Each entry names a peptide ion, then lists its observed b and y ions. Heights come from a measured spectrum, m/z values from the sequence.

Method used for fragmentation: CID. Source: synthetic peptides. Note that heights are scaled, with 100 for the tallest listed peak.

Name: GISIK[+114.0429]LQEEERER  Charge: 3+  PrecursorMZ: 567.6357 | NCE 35
171.113 2 b2
258.145 2 b3
295.156 2 y4^2
359.678 2 y5^2
424.199 2 y6^2
488.228 7 y7^2
492.280 2 b8^2
544.770 20 y8^2
613.367 3 b5
665.839 24 y9^2
722.381 18 y10^2
726.451 2 b6
763.894 1 b12^2
765.897 100 y11^2

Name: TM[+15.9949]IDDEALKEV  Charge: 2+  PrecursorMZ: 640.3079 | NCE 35
247.129 4 y2
249.090 12 b2
362.174 6 b3
375.224 29 y3
477.201 4 b4
488.308 9 y4
516.266 1 y9^2
517.247 7 b9^2
559.345 7 y5
581.768 100 b10^2
589.784 3 y10^2
592.228 7 b5
688.388 5 y6
721.271 3 b6
792.308 8 b7
803.415 7 y7
905.392 38 b8
918.441 15 y8
1031.526 35 y9
1033.487 23 b9
1162.530 5 b10

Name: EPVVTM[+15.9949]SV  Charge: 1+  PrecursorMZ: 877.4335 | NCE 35
326.171 2 b3
352.154 28 y3
425.239 8 b4
453.201 95 y4
526.287 13 b5
552.270 100 y5
651.338 17 y6
673.323 47 b6
748.391 5 y7
760.355 52 b7

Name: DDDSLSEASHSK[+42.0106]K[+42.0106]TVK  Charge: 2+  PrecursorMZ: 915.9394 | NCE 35
346.088 4 b3
347.229 12 y3
433.120 11 b4
499.785 7 y8^2
517.334 18 y4
529.207 5 b10^2
535.304 5 y9^2
546.204 7 b5
599.825 6 y10^2
633.236 5 b6
643.341 32 y11^2
657.776 1 b12^2
687.440 23 y5
699.883 9 y12^2
743.399 100 y13^2
762.279 6 b7
774.472 67 y6
793.352 8 b14^2
800.912 83 y14^2
833.316 14 b8
842.887 3 b15^2
858.426 66 y15^2
920.348 1 b9
998.563 77 y8
1057.407 15 b10
1069.600 67 y9
1144.439 12 b11
1198.643 30 y10
1285.675 50 y11
1314.544 16 b12
1398.759 3 y12
1484.650 17 b13
1485.791 16 y13
1585.698 6 b14
1684.766 8 b15

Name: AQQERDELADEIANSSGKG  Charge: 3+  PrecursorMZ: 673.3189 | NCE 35
261.156 5 y3
348.188 7 y4
429.191 3 b7^2
435.220 10 y5
457.204 2 b4
485.733 9 b8^2
489.230 2 y10^2
521.252 15 b9^2
524.749 3 y11^2
549.263 27 y6
578.765 21 b10^2
581.291 2 y12^2
613.305 2 b5
620.300 51 y7
643.286 100 b11^2
645.812 3 y13^2
699.828 71 b12^2
728.332 1 b6
733.384 18 y8
735.347 54 b13^2
792.368 24 b14^2
835.884 24 b15^2
845.898 2 y16^2
857.375 4 b7
862.427 8 y9
879.400 28 b16^2
907.911 36 b17^2
909.927 10 y17^2
970.459 7 b8
971.959 4 b18^2
973.956 2 y18^2
977.453 11 y10
1041.496 7 b9
1048.491 4 y11
1156.523 2 b10
1285.566 3 b11

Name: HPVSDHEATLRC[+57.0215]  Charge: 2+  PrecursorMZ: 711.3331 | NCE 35
235.119 12 b2
334.187 2 b3
335.150 2 y2
448.234 2 y3
536.246 12 b5
544.743 4 y9^2
549.281 2 y4
594.277 8 y10^2
620.318 9 y5
622.313 17 b11^2
642.804 100 y11^2
673.305 4 b6
749.361 3 y6
802.348 2 b7
886.420 27 y7
1001.447 2 y8
1088.479 21 y9
1187.547 28 y10
1284.600 3 y11

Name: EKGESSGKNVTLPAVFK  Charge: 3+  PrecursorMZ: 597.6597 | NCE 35
281.173 2 y5^2
294.181 6 y2
315.166 2 b3
393.250 3 y3
402.198 8 b8^2
437.773 2 y8^2
459.220 13 b9^2
464.287 3 y4
494.795 20 y9^2
508.754 19 b10^2
531.241 12 b5
559.278 11 b11^2
561.340 37 y5
587.353 6 y11^2
615.820 7 b12^2
618.273 5 b6
630.869 10 y12^2
674.424 23 y6
675.294 14 b7
699.865 3 b14^2
738.906 1 y14^2
749.399 11 b15^2
767.417 4 y15^2
775.471 100 y7
803.389 23 b8
822.933 6 b16^2
831.465 2 y16^2
874.540 22 y8
917.432 1 b9
988.583 15 y9
1016.501 2 b10

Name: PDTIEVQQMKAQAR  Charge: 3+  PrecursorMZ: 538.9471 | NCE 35
213.087 15 b2
246.156 1 y2
314.135 11 b3
352.697 2 y6^2
374.215 2 y3
416.727 3 y7^2
427.219 4 b4
445.252 11 y4
480.756 10 y8^2
530.290 26 y9^2
556.261 6 b5
573.347 6 y5
585.795 13 b10^2
594.811 100 y10^2
651.353 50 y11^2
655.330 5 b6
685.343 1 b12^2
701.877 68 y12^2
704.387 5 y6
759.391 33 y13^2
832.446 3 y7
911.447 1 b8
960.504 1 y8

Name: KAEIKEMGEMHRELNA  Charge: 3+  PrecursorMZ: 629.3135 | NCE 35
200.139 1 b2
204.098 3 y2
317.182 1 y3
329.182 3 b3
370.196 6 y6^2
415.726 2 b7^2
435.716 13 y7^2
442.266 6 b4
444.236 2 b8^2
446.225 2 y4
500.237 4 y8^2
508.758 5 b9^2
528.748 7 y9^2
570.361 6 b5
574.278 6 b10^2
594.268 60 y10^2
602.326 19 y5
642.807 4 b11^2
658.790 4 y11^2
699.404 4 b6
720.858 8 b12^2
722.837 21 y12^2
739.385 21 y6
779.379 25 y13^2
785.379 11 b13^2
830.444 4 b7
841.921 30 b14^2
843.901 53 y14^2
870.425 24 y7
879.419 100 y15^2
887.466 2 b8
898.943 10 b15^2
999.468 5 y8
1016.508 8 b9
1056.489 4 y9
1147.549 2 b10
1187.530 3 y10
1316.572 2 y11

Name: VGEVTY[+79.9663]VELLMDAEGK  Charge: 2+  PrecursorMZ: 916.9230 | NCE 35
286.140 8 b3
333.177 5 y3
385.208 10 b4
404.214 13 y4
486.256 8 b5
503.250 3 y9^2
519.241 40 y5
552.784 2 y10^2
650.281 100 y6
674.299 3 y11^2
724.823 12 y12^2
729.286 23 b6
763.365 89 y7
774.357 33 y13^2
828.354 21 b7
838.878 14 y14^2
867.389 18 y15^2
876.450 85 y8
957.396 24 b8
1005.492 69 y9
1070.481 53 b9
1104.561 74 y10
1183.565 64 b10
1314.605 25 b11
1347.590 46 y11
1429.632 10 b12
1448.638 83 y12
1500.669 9 b13
1547.706 17 y13
1629.712 11 b14
1676.749 1 y14
1686.733 6 b15
1733.770 1 y15

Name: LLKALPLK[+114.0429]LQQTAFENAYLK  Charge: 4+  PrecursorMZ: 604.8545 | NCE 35
227.175 4 b2
260.197 7 y2
270.199 2 b5^2
304.674 6 y5^2
318.726 11 b6^2
331.227 2 b8^3
355.270 2 b3
369.195 2 y6^2
375.268 15 b7^2
411.608 3 b10^3
423.260 12 y3
426.307 3 b4
442.729 76 y7^2
454.294 11 b11^3
478.248 8 y8^2
487.977 35 b12^3
494.297 7 y4
496.337 38 b8^2
511.656 30 b13^3
528.772 13 y9^2
539.392 43 b5
552.879 19 b9^2
556.630 6 y13^3
560.678 23 b14^3
592.801 22 y10^2
594.325 12 y14^3
608.340 4 y5
616.908 10 b10^2
626.676 8 y15^3
636.444 10 b6
641.707 4 b16^3
656.830 14 y11^2
664.370 2 y16^3
665.386 20 b17^3
680.937 29 b11^2
713.372 29 y12^2
719.740 8 b18^3
731.461 26 b12^2
737.383 45 y6
749.528 11 b7
757.435 22 b19^3
766.980 59 b13^2
768.442 6 y19^3
834.441 26 y13^2
840.514 7 b14^2
884.451 100 y7
890.983 3 y14^2
905.035 2 b15^2
939.510 2 y15^2
955.488 13 y8
991.666 1 b8
996.052 3 y16^2
997.575 7 b17^2
1056.536 2 y9
1079.107 8 b18^2

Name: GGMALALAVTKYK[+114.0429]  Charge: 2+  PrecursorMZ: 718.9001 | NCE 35
246.091 3 b3
261.156 29 y1
317.128 5 b4
412.237 6 y6^2
424.219 51 y2
430.212 6 b5
501.249 19 b6
504.298 4 y8^2
507.294 4 b11^2
552.314 44 y3
560.840 4 y9^2
588.826 7 b12^2
596.358 16 y10^2
614.333 30 b7
653.362 71 y4
661.879 44 y11^2
685.370 40 b8
690.389 100 y12^2
752.430 49 y5
784.439 41 b9
823.467 54 y6
885.486 31 b10
936.551 34 y7
1007.588 19 y8
1013.581 15 b11
1120.672 6 y9
1176.645 45 b12
1191.710 3 y10

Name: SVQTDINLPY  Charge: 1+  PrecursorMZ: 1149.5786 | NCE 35
531.241 2 b5
644.325 7 b6
758.368 9 b7
835.420 8 y7
871.452 100 b8
963.478 2 y8
968.505 2 b9

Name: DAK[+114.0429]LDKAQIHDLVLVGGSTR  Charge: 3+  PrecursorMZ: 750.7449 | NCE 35
276.167 2 y2
345.201 2 y7^2
363.199 2 y3
393.211 1 b6^2
394.735 1 y8^2
420.220 10 y4
428.730 2 b7^2
429.209 17 b3
451.277 1 y9^2
477.242 53 y5
492.759 2 b8^2
508.790 2 y10^2
542.293 12 b4
549.301 2 b9^2
576.310 48 y6
577.320 32 y11^2
617.831 25 b10^2
633.862 5 y12^2
657.320 13 b5
675.344 71 b11^2
689.394 100 y7
697.891 9 y13^2
731.886 90 b12^2
733.410 43 y14^2
781.420 47 b13^2
785.415 3 b6
788.462 44 y8
797.457 25 y15^2
837.962 66 b14^2
854.971 15 y16^2
856.452 8 b7
887.497 60 b15^2
901.547 32 y9
911.513 30 y17^2
916.007 22 b16^2
944.518 5 b17^2
984.511 10 b8
988.034 16 b18^2
1016.573 39 y10
1032.582 6 y18^2
1038.558 4 b19^2
1068.100 2 y19^2
1097.595 17 b9
1153.632 9 y11
1234.654 2 b10
1266.716 1 y12